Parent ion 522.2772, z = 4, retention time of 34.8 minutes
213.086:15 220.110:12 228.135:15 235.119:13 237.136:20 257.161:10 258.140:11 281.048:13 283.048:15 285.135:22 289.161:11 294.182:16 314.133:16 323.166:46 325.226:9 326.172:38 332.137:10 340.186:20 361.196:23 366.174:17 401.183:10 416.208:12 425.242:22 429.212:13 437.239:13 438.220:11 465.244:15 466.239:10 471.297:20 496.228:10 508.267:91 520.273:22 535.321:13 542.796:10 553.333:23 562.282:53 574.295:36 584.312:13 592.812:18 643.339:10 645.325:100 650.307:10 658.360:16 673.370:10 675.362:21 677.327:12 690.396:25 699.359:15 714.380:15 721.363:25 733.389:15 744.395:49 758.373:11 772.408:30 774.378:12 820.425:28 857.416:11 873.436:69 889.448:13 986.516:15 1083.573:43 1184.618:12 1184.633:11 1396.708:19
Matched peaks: 361.20 y2; 508.27 y3; 645.33 y4; 323.17 y4++; 744.40 y5; 873.44 y6; 986.52 y7; 1083.57 y8; 1184.62 y9; 592.81 y9++; 1396.71 y11; 466.24 y11+++; 325.23 b3; 553.33 b5; 690.40 b6; 758.37 y12-H2O++; 437.24 b4-NH3; 535.32 b5-H2O; 673.37 b6-NH3; 213.09 internal PD; 235.12 internal HP; 237.14 internal VH; 285.14 internal HF; 314.13 internal PDT; 326.17 internal PVE; 340.19 internal PLE; 366.17 internal EVH; 425.24 internal PVEV; 465.24 internal VEVH
Assignment: KPVEVHPDTPLEVHFWR
Conf.: 0.99
Modified residues: none; Calculated mass: 2085.0796 Da; Precursor error: +0.0 ppm; Intensity explained: 58%; Measured neutral mass: 2085.080 Da; Order taken from the database: K1-V3, E4-V5, P7-D8, W16-R17

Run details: Sample origin: Arabidopsis thaliana. Recorded for this sample: extract: IgG bead affinity purification, in-gel tryptic digest. Enzymatic digestion was performed using trypsin. The mass spectrometer used for acquisition was maXis.